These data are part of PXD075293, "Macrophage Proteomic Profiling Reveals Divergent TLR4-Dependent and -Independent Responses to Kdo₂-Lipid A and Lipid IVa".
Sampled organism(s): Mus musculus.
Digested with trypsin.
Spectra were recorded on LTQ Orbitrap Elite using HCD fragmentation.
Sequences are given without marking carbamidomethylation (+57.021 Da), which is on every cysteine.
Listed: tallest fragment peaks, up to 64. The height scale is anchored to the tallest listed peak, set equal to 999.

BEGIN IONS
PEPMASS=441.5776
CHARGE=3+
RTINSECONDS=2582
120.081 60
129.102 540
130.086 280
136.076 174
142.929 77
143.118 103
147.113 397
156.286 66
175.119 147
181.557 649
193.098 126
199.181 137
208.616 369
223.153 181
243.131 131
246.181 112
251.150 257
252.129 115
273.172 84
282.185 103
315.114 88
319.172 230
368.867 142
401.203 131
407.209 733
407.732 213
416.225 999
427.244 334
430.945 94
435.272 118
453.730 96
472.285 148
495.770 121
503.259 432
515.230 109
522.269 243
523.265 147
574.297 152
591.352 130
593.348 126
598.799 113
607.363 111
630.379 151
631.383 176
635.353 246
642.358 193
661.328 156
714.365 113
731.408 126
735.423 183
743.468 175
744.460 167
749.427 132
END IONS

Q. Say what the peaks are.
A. 175.119 is y1+, 319.172 is y3+, 416.225 is y4+, 208.616 is y4++, 503.259 is y5+, 252.129 is y5++, 574.297 is y6+, 661.328 is y7+, 591.352 is b5+, 749.427 is b7+, 243.131 is y5-H2O++, 714.365 is y8-H2O+, 731.408 is b7-H2O+, 435.272 is int(HILA)

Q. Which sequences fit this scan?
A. VQHILASASPSGR
Confidence in the match: confident, 99%